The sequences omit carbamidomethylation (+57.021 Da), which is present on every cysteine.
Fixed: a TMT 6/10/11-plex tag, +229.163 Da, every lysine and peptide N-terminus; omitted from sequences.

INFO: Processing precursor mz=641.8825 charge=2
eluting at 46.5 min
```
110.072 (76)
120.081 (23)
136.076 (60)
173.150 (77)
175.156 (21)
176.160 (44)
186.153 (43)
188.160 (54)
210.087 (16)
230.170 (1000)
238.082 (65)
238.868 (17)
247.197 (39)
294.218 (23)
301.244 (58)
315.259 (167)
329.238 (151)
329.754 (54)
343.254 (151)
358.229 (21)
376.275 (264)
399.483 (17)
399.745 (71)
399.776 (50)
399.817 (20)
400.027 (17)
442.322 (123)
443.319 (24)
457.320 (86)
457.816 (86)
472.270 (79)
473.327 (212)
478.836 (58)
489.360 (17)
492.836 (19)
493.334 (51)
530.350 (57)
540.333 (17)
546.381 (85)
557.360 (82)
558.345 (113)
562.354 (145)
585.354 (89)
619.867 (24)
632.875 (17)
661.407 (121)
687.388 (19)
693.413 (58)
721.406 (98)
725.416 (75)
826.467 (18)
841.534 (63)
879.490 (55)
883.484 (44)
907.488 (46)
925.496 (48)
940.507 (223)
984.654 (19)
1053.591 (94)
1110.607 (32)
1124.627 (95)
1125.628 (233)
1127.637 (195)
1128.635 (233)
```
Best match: IGGTYWK
How sure: almost certain
Modified residues: only the fixed ones | Bond coverage: 6 of 6 | Source protein: Hephaestin (Heph, Q920H8) | Taxon: Rattus norvegicus | Measured neutral mass: 1281.750 Da | Residues whose order the peaks leave open: none
Matched peaks:
```
110.072 (76) <n/a>
120.081 (23) <n/a>
136.076 (60) <immonium Y>
173.150 (77) <n/a>
175.156 (21) <n/a>
176.160 (44) <n/a>
186.153 (43) <n/a>
188.160 (54) <n/a>
210.087 (16) <n/a>
230.170 (1000) <tag ion>
238.082 (65) <n/a>
238.868 (17) <n/a>
247.197 (39) <n/a>
294.218 (23) <n/a>
301.244 (58) <n/a>
315.259 (167) <a1>
329.238 (151) <n/a>
329.754 (54) <n/a>
343.254 (151) <b1>
358.229 (21) <n/a>
376.275 (264) <y1>
399.483 (17) <n/a>
399.745 (71) <n/a>
399.776 (50) <n/a>
399.817 (20) <n/a>
400.027 (17) <n/a>
442.322 (123) <n/a>
443.319 (24) <n/a>
457.320 (86) <n/a>
457.816 (86) <n/a>
472.270 (79) <n/a>
473.327 (212) <n/a>
478.836 (58) <n/a>
489.360 (17) <n/a>
492.836 (19) <n/a>
493.334 (51) <n/a>
530.350 (57) <a4>
540.333 (17) <b4-H2O>
546.381 (85) <n/a>
557.360 (82) <n/a>
558.345 (113) <b4>
562.354 (145) <y2>
585.354 (89) <n/a>
619.867 (24) <n/a>
632.875 (17) <p-H2O++>
661.407 (121) <n/a>
687.388 (19) <n/a>
693.413 (58) <a5>
721.406 (98) <b5>
725.416 (75) <y3>
826.467 (18) <y4>
841.534 (63) <n/a>
879.490 (55) <a6>
883.484 (44) <y5>
907.488 (46) <b6>
925.496 (48) <n/a>
940.507 (223) <y6>
984.654 (19) <n/a>
1053.591 (94) <n/a>
1110.607 (32) <n/a>
1124.627 (95) <n/a>
1125.628 (233) <n/a>
1127.637 (195) <n/a>
1128.635 (233) <n/a>
```

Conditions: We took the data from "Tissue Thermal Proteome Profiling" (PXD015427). This one is from Rattus norvegicus. Digestion of the proteins employed trypsin. Precursors were fragmented using HCD; instrument: Q Exactive.